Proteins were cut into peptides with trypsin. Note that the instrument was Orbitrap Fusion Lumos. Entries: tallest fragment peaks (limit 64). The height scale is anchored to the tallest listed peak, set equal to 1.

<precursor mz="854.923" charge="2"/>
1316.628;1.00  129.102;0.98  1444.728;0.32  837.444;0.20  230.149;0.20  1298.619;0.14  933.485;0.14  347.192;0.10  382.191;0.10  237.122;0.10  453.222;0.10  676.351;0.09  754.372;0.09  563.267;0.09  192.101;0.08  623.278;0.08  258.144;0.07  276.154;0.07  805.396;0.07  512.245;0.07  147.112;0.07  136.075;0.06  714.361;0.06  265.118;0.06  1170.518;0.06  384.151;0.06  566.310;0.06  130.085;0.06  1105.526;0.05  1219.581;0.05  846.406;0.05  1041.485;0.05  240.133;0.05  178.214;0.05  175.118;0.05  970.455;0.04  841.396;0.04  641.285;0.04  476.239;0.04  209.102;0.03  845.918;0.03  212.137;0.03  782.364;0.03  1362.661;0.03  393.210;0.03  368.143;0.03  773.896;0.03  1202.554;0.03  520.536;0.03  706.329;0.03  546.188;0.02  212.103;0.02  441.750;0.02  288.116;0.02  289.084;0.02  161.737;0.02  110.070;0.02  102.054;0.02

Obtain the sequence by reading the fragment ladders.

With m/z 854.923 and charge 2+, the precursor has a neutral mass of 1707.831 Da.

Take water plus a proton (19.018) as the start and read the y series from the C-terminus:
y1 147.112: +128.094 = K
y2 276.154: +129.042 = E
y3 347.192: +71.038 = A
y4 476.239: +129.047 = E
y5 563.267: +87.028 = S
y6 676.351: +113.084 = L/I
y7 805.396: +129.045 = E
y8 933.485: +128.089 = K
y10 1105.526: +172.041 = possibly D + G
y11 1219.581: +114.055 = N
y12 1316.628: +97.047 = P
y13 1444.728: +128.100 = K
From the final y ion to the full peptide (MH+): 264.11 = possibly T + Y

Here is the b series, read from the N-terminus and starting from a proton (1.007):
b2 265.118: +264.111 = possibly T + Y
b3 393.210: +128.092 = K
b(n) 1362.661: +969.451 = an unread stretch
What remains between the final b ion and the whole peptide (MH+, less water)? 328.17 = an unread stretch

Partial sequence: <gap 264.111>KPN<gap 172.041>KELSEAEK. Each L may be isoleucine.

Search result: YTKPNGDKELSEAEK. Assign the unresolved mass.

264.111: YT, 264.111 by calculation
172.041: GD, 172.048 by calculation
Peptide mass: 1707.832 Da (calculated).

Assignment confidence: very strong, 99%
Peak annotations:
1316.628,y12
129.102,y1-H2O
1444.728,y13
230.149,int. TK
1298.619,y12-H2O
933.485,y8
347.192,y3
237.122,a2
676.351,y6
563.267,y5
258.144,y2-H2O
276.154,y2
805.396,y7
512.245,int. PNGDK
147.112,y1
136.075,imm Y
714.361,y13-NH3 2+
265.118,b2
384.151,int. PNGD
130.085,y1-NH3
1105.526,y10
1219.581,y11
846.406,precursor-NH3 2+
641.285,int. PNGDKE
476.239,y4
845.918,precursor-H2O 2+
212.137,int. TK-H2O
1362.661,b12
393.210,b3
1202.554,y11-NH3
212.103,int. PN
288.116,int. SEA
102.054,imm E